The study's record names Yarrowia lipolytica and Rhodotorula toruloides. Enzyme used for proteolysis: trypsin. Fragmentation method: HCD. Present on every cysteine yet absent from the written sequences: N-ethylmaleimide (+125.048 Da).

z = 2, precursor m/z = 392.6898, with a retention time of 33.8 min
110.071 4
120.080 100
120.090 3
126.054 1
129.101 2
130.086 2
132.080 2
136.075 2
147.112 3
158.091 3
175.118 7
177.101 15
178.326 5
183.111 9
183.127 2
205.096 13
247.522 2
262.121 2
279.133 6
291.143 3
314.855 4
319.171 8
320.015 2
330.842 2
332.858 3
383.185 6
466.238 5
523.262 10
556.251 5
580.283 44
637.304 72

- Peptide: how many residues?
  Residues: 8.

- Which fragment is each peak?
  120.080 [immonium F], 158.091 [y1-NH3], 175.118 [y1], 177.101 [a2], 205.096 [b2], 262.121 [b3], 319.171 [y3], 466.238 [y4], 523.262 [y5], 580.283 [y6], 637.304 [y7]

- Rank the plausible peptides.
  FGGGFGSR
Confidence: 99%
Competing matches: nothing close

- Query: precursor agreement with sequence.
  Since the calculated m/z is 392.6905, the error works out to -1.7 ppm.